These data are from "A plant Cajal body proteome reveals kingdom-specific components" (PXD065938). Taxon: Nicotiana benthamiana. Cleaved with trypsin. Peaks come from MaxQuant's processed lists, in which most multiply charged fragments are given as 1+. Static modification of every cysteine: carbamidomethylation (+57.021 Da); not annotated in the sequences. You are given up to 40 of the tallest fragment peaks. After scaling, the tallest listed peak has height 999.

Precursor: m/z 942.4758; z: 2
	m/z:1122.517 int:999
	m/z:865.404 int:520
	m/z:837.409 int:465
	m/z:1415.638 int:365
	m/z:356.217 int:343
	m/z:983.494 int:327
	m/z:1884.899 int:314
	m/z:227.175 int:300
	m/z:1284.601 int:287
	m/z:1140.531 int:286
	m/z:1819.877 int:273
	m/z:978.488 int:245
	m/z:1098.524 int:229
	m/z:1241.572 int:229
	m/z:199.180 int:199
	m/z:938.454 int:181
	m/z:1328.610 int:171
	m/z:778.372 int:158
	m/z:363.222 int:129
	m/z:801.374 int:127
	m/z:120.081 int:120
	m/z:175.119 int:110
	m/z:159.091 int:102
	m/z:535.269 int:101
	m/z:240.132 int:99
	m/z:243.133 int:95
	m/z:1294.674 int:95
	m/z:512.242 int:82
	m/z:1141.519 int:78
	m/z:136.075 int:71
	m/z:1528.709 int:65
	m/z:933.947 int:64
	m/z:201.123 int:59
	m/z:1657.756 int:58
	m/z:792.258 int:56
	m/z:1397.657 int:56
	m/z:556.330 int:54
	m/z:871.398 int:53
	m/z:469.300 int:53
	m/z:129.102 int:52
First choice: LLELSSTW(ox)TPEVSSYR (0.90)
Mods: oxidation on W8; Elemental formula: C84H130N20O29; Precursor mass error: +3.1 ppm; Matched intensity: 57%; Bond coverage: 10 of 15; Neutral mass: 1882.937 Da
Assignments:
	m/z:1122.517 int:999 ion:y9-H2O
	m/z:865.404 int:520 ion:n/a
	m/z:837.409 int:465 ion:y7
	m/z:1415.638 int:365 ion:y12
	m/z:356.217 int:343 ion:b3
	m/z:983.494 int:327 ion:n/a
	m/z:1884.899 int:314 ion:n/a
	m/z:227.175 int:300 ion:b2
	m/z:1284.601 int:287 ion:n/a
	m/z:1140.531 int:286 ion:y9
	m/z:1819.877 int:273 ion:n/a
	m/z:978.488 int:245 ion:n/a
	m/z:1098.524 int:229 ion:n/a
	m/z:1241.572 int:229 ion:y10
	m/z:199.180 int:199 ion:a2
	m/z:938.454 int:181 ion:y8
	m/z:1328.610 int:171 ion:y11
	m/z:778.372 int:158 ion:n/a
	m/z:363.222 int:129 ion:n/a
	m/z:801.374 int:127 ion:n/a
	m/z:120.081 int:120 ion:n/a
	m/z:175.119 int:110 ion:y1
	m/z:159.091 int:102 ion:imm W
	m/z:535.269 int:101 ion:n/a
	m/z:240.132 int:99 ion:n/a
	m/z:243.133 int:95 ion:int(LE)
	m/z:1294.674 int:95 ion:n/a
	m/z:512.242 int:82 ion:y4
	m/z:1141.519 int:78 ion:n/a
	m/z:136.075 int:71 ion:imm Y
	m/z:1528.709 int:65 ion:y13
	m/z:933.947 int:64 ion:precursor-NH3++
	m/z:201.123 int:59 ion:int(LS)
	m/z:1657.756 int:58 ion:y14
	m/z:792.258 int:56 ion:n/a
	m/z:1397.657 int:56 ion:n/a
	m/z:556.330 int:54 ion:b5
	m/z:871.398 int:53 ion:n/a
	m/z:469.300 int:53 ion:b4
	m/z:129.102 int:52 ion:n/a